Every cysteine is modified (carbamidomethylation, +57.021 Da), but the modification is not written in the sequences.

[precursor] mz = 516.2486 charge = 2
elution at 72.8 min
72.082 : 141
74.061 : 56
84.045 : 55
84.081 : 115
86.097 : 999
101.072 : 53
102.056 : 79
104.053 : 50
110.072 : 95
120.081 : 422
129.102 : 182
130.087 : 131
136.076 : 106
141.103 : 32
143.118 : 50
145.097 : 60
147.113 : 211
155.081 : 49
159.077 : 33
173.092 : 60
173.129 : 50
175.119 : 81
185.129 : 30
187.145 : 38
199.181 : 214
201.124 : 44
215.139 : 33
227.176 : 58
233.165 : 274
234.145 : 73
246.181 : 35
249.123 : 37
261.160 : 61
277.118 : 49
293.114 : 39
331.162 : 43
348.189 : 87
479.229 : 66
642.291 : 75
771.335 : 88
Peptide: LFEYMNSK [0.99]
Calculated mass: 1030.4794 Da
Intensity explained: 73%
Bonds covered: 6 of 7
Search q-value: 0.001
Protein match: Alpha-mannosidase (aman-2, Q2PJ74)
Species: Caenorhabditis elegans
Neutral mass: 1030.483 Da
Order taken from the database: L1-F2
Explained peaks: {"84.045": "E-H2O immonium", "84.081": "K-NH3 immonium", "86.097": "L/I immonium", "102.056": "E immonium", "104.053": "M immonium", "120.081": "F immonium", "129.102": "y1-H2O", "130.087": "y1-NH3", "136.076": "Y immonium", "147.113": "y1", "233.165": "a2", "234.145": "y2", "249.123": "internal-FE-CO", "261.160": "b2", "277.118": "internal-FE", "293.114": "internal-EY", "331.162": "y3-NH3", "348.189": "y3", "479.229": "y4", "642.291": "y5", "771.335": "y6"}

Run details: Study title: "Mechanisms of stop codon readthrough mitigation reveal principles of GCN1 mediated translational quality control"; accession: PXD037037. The study's record names Caenorhabditis elegans and Homo sapiens. Digestion of the proteins employed trypsin. Instrument: Q Exactive HF, HCD.